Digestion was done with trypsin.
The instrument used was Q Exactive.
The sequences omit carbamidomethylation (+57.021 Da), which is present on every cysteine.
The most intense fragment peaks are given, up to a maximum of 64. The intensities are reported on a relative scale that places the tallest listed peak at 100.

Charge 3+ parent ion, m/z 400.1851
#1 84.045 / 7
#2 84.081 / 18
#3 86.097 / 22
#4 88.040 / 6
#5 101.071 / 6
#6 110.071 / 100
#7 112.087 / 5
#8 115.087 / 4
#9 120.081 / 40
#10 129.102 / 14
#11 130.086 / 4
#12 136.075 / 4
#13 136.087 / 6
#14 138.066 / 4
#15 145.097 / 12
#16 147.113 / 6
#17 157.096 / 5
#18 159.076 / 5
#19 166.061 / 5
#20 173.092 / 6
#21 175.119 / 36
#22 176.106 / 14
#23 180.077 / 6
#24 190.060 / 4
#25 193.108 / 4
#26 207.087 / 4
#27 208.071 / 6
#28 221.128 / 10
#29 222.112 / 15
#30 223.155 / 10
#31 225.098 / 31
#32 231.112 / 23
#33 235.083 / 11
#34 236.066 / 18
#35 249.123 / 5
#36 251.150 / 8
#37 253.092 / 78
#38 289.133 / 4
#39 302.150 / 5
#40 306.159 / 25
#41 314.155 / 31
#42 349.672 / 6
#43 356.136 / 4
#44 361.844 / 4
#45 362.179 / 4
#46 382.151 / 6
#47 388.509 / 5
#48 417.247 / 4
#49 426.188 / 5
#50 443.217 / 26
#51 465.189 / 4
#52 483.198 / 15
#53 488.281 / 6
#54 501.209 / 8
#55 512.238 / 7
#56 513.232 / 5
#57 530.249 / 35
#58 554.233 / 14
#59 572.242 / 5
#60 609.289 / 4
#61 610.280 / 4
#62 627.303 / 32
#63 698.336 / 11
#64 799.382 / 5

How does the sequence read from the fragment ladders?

The precursor ion at m/z 400.1851 carries charge 3+, so its neutral mass is 1197.533 Da.

Start at 19.018 (water plus a proton) and follow the y series from the C-terminus:
y1 175.119: +156.101 = R
y2 306.159: +131.040 = M
y3 443.217: +137.058 = H
y4 530.249: +87.032 = S
y5 627.303: +97.054 = P
y6 698.336: +71.033 = A
y7 799.382: +101.046 = T
Last y -> MH+ (whole peptide): 399.16 = an unread stretch

b ions in order from the N-terminus, measured from a proton (1.007):
b2 253.092: +252.085 = possibly D + H (order not shown)
b4 501.209: +248.117 = possibly F + T (order not shown)
b5 572.242: +71.033 = A

Between the cleavages of b 253.092 and y 799.382, by the precursor mass: 147.07 = F

Result: <252.085>FTAPSHMR, incomplete where a mass is shown.

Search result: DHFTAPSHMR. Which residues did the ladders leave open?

252.085 = DH (calculated 252.086)
Whole peptide: calculated 1197.535 Da, measured 1197.533.

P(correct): 99%
Explained peaks: 175.119 (y1), 306.159 (y2), 443.217 (y3), 222.112 (y3 2+), 530.249 (y4), 627.303 (y5), 314.155 (y5 2+), 698.336 (y6), 349.672 (y6 2+), 799.382 (y7), 361.844 (y9 3+), 253.092 (b2), 501.209 (b4), 572.242 (b5), 289.133 (y2-NH3), 426.188 (y3-NH3), 512.238 (y4-H2O), 609.289 (y5-H2O), 610.280 (y5-NH3), 235.083 (b2-H2O), 382.151 (b3-H2O), 483.198 (b4-H2O), 554.233 (b5-H2O), 88.040 (a1), 225.098 (a2), 145.097 (TA-CO internal), 173.092 (TA internal), 221.128 (FT-CO internal), 231.112 (FT-H2O internal), 249.123 (FT internal), 356.136 (SHM internal), 110.071 (immonium H), 112.087 (immonium R-NH3), 120.081 (immonium F), 362.179 (y9 3+ iso1)